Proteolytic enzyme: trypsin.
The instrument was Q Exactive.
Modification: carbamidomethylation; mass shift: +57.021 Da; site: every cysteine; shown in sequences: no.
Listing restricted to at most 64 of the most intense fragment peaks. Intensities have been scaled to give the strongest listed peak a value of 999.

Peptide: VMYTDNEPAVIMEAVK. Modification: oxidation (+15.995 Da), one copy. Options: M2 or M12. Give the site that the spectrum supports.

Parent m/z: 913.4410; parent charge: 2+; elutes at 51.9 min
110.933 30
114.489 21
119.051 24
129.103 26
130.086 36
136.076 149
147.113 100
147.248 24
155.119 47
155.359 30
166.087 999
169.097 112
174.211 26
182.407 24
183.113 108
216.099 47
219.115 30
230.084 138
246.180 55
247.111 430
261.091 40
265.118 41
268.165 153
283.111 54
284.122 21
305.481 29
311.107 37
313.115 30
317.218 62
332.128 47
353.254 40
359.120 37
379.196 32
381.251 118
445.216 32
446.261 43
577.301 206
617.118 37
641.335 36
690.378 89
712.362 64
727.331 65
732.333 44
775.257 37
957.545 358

The peptide is VM(+15.99)YTDNEPAVIMEAVK, with the modification on M2. The modification must be on M2, not on M12, to fit b2 at 247.111, y5 at 577.301 and y9 at 957.545.

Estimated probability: 0.99
Assigned peaks: 147.113 (y1), 246.180 (y2), 317.218 (y3), 446.261 (y4), 577.301 (y5), 957.545 (y9), 247.111 (b2), 129.103 (y1-H2O), 130.086 (y1-NH3), 183.113 (b2-CH4SO), 219.115 (a2), 268.165 (int PAV), 332.128 (int MEA), 359.120 (int DNE), 381.251 (int PAVI), 641.335 (int PAVIME), 136.076 (immonium Y)